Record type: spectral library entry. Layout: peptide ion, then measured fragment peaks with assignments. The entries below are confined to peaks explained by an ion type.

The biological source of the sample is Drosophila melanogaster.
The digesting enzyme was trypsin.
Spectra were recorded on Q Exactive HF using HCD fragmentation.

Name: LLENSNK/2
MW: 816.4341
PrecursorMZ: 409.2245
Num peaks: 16
84.045 3 immonium E-H2O
84.081 6 immonium K-NH3
86.097 100 immonium L/I
129.102 11 y1-H2O
130.087 1 y1-NH3
147.113 4 y1
199.181 41 a2
202.083 2 NS internal
227.175 7 b2
261.155 4 y2
348.189 5 y3
462.232 6 y4
573.264 4 y5-H2O
574.252 2 y5-NH3
591.275 12 y5
704.353 3 y6
Confidence in the match: 99%

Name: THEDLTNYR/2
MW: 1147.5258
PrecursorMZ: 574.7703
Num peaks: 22
86.097 5 immonium L/I
110.072 30 immonium H
136.076 3 immonium Y
175.119 10 y1
211.119 12 a2
221.103 13 b2-H2O
239.114 86 b2
267.109 8 HE internal
338.183 2 y2
350.148 3 b3-H2O
368.156 13 b3
382.135 4 HED internal
435.200 3 y3-NH3
452.230 4 y3
483.185 7 b4
524.246 42 y8²⁺
553.271 10 y4
666.357 41 y5
781.384 45 y6
892.417 10 y7-H2O
893.406 6 y7-NH3
910.428 100 y7
Confidence in the match: 99%

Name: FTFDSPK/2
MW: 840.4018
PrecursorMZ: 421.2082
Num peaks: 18
70.066 12 immonium P
74.061 3 immonium T
84.081 7 immonium K-NH3
120.081 100 immonium F
129.103 9 y1-H2O
130.087 3 y1-NH3
147.113 9 y1
221.128 25 a2
226.154 7 y2-H2O
231.113 3 b2-H2O
235.107 15 FD-CO internal
244.166 34 y2
249.123 7 b2
263.103 3 FD internal
331.197 14 y3
446.224 6 y4
593.294 13 y5
694.342 5 y6
Confidence in the match: 99%